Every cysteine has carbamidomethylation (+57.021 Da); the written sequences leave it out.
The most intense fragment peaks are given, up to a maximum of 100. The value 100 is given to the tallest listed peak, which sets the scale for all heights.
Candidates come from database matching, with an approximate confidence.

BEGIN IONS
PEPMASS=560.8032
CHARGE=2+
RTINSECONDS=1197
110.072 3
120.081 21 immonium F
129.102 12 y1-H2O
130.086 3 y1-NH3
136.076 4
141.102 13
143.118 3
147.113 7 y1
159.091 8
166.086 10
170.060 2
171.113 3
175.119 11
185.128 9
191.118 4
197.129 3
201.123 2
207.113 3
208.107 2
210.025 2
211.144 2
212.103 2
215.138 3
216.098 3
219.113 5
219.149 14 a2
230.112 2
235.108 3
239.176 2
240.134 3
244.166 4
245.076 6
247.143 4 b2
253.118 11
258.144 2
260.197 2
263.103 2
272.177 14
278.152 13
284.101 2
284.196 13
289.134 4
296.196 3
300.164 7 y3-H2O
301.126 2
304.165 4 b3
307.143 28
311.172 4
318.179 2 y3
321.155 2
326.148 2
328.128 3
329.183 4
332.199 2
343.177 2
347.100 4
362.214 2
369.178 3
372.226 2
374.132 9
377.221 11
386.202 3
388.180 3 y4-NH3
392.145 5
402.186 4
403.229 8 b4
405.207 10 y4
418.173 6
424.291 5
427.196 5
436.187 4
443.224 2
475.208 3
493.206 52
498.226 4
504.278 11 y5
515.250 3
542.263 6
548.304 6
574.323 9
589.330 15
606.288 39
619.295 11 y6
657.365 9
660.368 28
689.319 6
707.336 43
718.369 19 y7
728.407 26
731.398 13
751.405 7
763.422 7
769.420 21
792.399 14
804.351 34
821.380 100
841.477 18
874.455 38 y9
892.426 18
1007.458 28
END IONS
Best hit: FVGVVDVSNGK
Conf.: confident
Chemical formula: C50H81N13O16
Precursor mass error: -0.5 ppm
Share of listed intensity explained: 18%
Cleavages seen: 8 of 10
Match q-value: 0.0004
Protein: ACT domain-containing protein (PPAR00522_LOCUS12570, A0A7S0V0Y4)
Position in protein: 845-855
Measured neutral mass: 1119.592 Da
Stretches of unproven order: F1-V2, N9-G10

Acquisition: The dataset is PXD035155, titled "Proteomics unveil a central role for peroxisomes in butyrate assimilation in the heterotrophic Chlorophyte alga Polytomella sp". The sample originates from Polytomella sp. SAG 198.80. Sample details: strain: SAG 198.80; material: cells; medium: HBP medium with butyrate (1 gC/L); time: exponential growth phase. Protease: trypsin. Source instrument: Q Exactive HF.